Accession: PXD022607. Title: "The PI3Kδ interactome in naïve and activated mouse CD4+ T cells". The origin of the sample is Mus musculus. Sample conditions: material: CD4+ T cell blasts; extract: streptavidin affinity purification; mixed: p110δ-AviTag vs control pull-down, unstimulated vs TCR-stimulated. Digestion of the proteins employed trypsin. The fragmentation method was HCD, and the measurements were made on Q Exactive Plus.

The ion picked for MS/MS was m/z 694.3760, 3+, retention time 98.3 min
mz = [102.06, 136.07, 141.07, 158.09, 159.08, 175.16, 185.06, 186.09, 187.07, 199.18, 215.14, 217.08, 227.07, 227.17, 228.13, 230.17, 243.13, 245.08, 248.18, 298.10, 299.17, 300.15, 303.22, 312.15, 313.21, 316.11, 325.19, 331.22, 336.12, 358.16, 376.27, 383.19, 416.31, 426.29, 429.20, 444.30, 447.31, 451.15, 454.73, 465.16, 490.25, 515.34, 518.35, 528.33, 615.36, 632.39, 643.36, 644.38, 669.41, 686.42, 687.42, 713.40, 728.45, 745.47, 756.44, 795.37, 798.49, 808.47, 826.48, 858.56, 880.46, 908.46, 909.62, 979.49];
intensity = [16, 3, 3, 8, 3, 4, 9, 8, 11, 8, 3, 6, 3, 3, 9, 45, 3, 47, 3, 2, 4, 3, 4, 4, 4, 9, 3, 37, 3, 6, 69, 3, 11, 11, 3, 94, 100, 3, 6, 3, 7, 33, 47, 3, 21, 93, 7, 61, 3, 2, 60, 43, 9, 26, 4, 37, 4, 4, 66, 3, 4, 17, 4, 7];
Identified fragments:
imm. E	102.06
internal NA-CO	158.09
internal AD-CO	159.08
internal NA	186.09
internal AD	187.07
internal LI-CO	199.18
internal EL-CO	215.14
internal DE-CO	217.08
internal DE-H2O	227.07
internal LI	227.17
internal IN	228.13
cleaved tag	230.17
internal EL	243.13
internal DE	245.08
internal ADE-H2O	298.10
internal INA	299.17
internal LAD	300.15
a1	303.22
internal ADE	316.11
b1	331.22
internal C(triox)LA	336.12
internal DEL	358.16
y1	376.27
a2	416.31
b2-H2O	426.29
internal LADE	429.20
b2	444.30
y2	447.31
internal C(triox)LAD	451.15
internal IAEC(triox)	465.16
b3	515.34
y3	518.35
y4-NH3	615.36
y4	632.39
b4	644.38
y5-NH3	728.45
y5	745.47
b5	795.37
y6	858.56
a6	880.46
b6	908.46
b7	979.49
Suggested sequence: (tmt)-TIAEC(triox)LADELINAAK(tmt) (90%)
Modified residues: a TMT 6/10/11-plex tag on the N-terminus, trioxidation on C5 and a TMT 6/10/11-plex tag on K15
Elemental formula: C83[13C]8H155N19[15N]2O31S
Precursor mass error: -3.2 ppm
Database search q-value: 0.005
Taxon: Mus musculus
Observed mass: 2080.106 Da
Residues the ladder does not order: D8-E9